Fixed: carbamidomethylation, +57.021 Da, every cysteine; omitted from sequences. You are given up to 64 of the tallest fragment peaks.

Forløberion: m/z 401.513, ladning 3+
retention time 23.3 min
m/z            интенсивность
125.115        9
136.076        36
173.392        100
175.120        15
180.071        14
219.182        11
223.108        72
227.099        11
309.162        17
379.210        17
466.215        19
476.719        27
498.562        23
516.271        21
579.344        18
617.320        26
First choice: SYDGYTHFGR
Probability: 0.99
PTMs: none
Molecular formula: C54H71N15O17
Share of listed intensity explained: 53%
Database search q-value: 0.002
Protein: N-glycosyltransferase (FEAC_09540, A0A0D8FY92)
Position in protein: 14-23
Measured neutral mass: 1201.517 Da
Order not shown by the fragments: S1-Y2, D3-Y5, F8-G9
Ion assignments:
175.12 y1
379.21 y3
516.27 y4
617.32 y5
309.16 y5^2+
476.72 y8^2+
223.11 a2
136.08 Y immonium

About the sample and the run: Taxonomy: Ferrimicrobium acidiphilum DSM 19497. Recorded for this sample: run type: fraction series; strain: DSM 19497; material: cells; fraction: basic reverse phase fraction 07. Digest: trypsin. Instrument and fragmentation method: Orbitrap Fusion, HCD.